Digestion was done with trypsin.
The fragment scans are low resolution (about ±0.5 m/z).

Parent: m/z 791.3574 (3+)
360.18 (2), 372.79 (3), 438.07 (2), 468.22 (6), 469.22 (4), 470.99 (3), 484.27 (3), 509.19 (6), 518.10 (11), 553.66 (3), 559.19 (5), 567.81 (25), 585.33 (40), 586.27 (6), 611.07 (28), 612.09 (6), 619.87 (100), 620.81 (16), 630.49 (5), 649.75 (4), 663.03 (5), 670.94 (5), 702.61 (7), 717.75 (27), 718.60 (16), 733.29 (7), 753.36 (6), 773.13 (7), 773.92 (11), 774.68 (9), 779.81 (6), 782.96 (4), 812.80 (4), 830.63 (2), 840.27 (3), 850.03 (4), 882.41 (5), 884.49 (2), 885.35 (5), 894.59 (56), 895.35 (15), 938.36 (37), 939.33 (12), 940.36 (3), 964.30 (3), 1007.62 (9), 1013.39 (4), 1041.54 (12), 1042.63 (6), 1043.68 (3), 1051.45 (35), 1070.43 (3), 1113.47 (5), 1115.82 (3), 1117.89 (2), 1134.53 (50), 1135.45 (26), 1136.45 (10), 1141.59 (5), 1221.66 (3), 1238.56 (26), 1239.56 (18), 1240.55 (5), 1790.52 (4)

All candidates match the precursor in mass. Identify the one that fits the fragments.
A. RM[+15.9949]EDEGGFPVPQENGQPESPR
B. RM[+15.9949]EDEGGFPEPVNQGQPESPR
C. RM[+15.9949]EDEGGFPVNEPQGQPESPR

A; RM[+15.9949]EDEGGFPVPQENGQPESPR. Count of matched b and y ions: 16 for A, 9 for B and 13 for C.

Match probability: 0.99
Labelled peaks: b9++ (518.10), b10++ (567.81), y5+ (585.33), y5+ iso1 (586.27), y11-H2O++ (611.07), y11++ (619.87), y13++ (717.75), y7-NH3+ (753.36), b15++ (830.63), y8+ (884.49), b16-H2O++ (885.35), b16++ (894.59), b8+ (938.36), b8+ iso1 (939.33), b18++ (1007.62), y9+ (1013.39), b19++ (1051.45), b10+ (1134.53), b10+ iso1 (1135.45), y10+ (1141.59), y11-NH3+ (1221.66), y11+ (1238.56), y11+ iso1 (1239.56)